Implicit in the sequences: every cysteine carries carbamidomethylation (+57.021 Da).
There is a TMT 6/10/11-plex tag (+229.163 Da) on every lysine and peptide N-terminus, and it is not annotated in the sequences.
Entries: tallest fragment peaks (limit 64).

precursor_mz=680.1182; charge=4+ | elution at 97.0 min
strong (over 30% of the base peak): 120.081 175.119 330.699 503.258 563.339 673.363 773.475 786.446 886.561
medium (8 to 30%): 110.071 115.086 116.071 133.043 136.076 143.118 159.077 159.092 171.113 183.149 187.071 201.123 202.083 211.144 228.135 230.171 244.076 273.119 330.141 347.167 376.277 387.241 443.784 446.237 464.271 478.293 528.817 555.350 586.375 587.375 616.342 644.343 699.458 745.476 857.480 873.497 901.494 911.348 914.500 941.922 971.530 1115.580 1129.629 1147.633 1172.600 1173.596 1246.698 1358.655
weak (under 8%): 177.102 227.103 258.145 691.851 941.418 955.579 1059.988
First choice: FSVPILCTVIGEGGSGGALGIGVGDR
ID confidence: 0.99
Modified residues: only the fixed ones
Formula: C116[13C]4H198N31[15N]O37S
Bond coverage: 19 of 25
From protein: Acetyl-coenzyme A carboxylase carboxyl transferase subunit alpha (accA, Q54766)
Organism: Synechococcus elongatus
Order not shown by the fragments: F1-S2, P4-I5, C7-T8, G11-E12, G14-S15, G24-D25
Marked peaks:
175.119	y1
347.167	y3
446.237	y4
503.258	y5
616.342	y6
673.363	y7
786.446	y8
857.480	y9
914.500	y10
971.530	y11
1115.580	y13
1172.600	y14
1358.655	y16
464.271	b2
563.339	b3
773.475	b5
886.561	b6
1147.633	b8
1246.698	b9
273.119	y2-NH3
330.141	y3-NH3
1129.629	b8-H2O
745.476	a5
143.118	IG-CO internal
159.077	GE-CO internal
171.113	IG internal
183.149	PI-CO internal
187.071	GE internal
201.123	TV internal
202.083	GGS internal
211.144	PI internal
228.135	GIG internal
120.081	F immonium
133.043	C(cam) immonium
230.171	tag ion
1173.596	y14 M+1

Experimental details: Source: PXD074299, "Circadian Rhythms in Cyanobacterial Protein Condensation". Origin (species): Synechococcus elongatus PCC 7942 = FACHB-805. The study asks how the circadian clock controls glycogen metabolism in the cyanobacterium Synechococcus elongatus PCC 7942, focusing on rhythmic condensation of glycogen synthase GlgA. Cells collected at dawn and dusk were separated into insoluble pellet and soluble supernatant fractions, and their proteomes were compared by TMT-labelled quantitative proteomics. Sample details: strain: PCC 7942; time: dawn; extract: insoluble pellet fraction. Protease for the digest: trypsin. Run on Orbitrap Fusion Lumos, fragmented with HCD.